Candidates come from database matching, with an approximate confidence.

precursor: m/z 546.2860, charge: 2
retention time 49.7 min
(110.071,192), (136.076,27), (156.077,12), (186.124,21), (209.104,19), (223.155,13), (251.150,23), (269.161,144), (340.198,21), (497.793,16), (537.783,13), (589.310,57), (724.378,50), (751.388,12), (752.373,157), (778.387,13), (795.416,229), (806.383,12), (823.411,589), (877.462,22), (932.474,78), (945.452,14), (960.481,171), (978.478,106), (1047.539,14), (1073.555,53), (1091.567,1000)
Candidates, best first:
1. RYTPAYAHL	99%
Modified residues: none
Elemental formula: C51H74N14O13
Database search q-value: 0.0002
Source protein: Peroxisomal targeting signal 1 receptor (PEX5, P50542)
Measured neutral mass: 1090.557 Da
Order not fixed by the main ion series: R1-A5, H8-L9
Fragment assignments: 110.071 immonium H; 136.076 immonium Y; 209.104 AH internal; 251.150 y2-H2O; 269.161 y2; 340.198 y3; 589.310 b5; 724.378 a6; 752.373 b6; 795.416 a7; 806.383 b7-NH3; 823.411 b7; 1091.567 p

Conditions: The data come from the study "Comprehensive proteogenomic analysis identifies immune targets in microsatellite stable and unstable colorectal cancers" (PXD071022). Taxon: Homo sapiens. Sample details: material: primary tumor tissue (large intestine); clinical group: colorectal adenocarcinoma; extract: HLA class I peptides (W6/32 immunoprecipitation). Digestion: none; peptides measured without protease treatment. For these measurements the instrument was Orbitrap Ascend.